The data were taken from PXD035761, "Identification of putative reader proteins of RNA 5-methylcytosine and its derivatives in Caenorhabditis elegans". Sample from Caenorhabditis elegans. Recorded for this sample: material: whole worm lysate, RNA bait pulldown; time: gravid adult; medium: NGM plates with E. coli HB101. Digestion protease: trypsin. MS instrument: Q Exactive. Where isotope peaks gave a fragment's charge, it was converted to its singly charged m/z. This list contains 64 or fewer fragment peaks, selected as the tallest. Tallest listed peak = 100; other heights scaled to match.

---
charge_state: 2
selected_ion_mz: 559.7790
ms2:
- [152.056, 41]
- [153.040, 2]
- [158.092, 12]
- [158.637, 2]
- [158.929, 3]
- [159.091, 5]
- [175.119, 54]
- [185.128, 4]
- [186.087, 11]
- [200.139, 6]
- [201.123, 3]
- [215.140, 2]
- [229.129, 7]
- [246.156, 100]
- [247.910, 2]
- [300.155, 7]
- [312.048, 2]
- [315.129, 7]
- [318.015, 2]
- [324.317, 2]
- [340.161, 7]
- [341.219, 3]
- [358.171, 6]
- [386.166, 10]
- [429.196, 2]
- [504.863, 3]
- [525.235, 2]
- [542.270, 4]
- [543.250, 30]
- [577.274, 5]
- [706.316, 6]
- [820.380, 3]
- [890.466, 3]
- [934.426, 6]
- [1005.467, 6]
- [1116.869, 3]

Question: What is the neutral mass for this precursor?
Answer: It is 1117.543 Da, since (m/z − 1.00728) × 2 gives that value.

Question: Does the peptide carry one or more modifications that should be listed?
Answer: No modification to report.

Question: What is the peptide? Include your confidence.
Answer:
- IADIEAEMAR (prob. 0.99)

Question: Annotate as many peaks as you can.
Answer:
158.092,y1-17
175.119,y1
185.128,b2
229.129,y2-17
246.156,y2
300.155,b3
429.196,internal ADIE
577.274,y5
706.316,y6
934.426,y8
1005.467,y9

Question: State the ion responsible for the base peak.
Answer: Peak m/z 246.156 -> y2: the last 2 residues (AR), charge 1+.

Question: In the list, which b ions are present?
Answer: b2 and b3.

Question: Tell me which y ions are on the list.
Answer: y1, y2, y5, y6, y8 and y9.

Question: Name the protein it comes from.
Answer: Developmentally-regulated GTP-binding protein 1 (CELE_T28D6.6, G5EGL2), residues 7 to 16.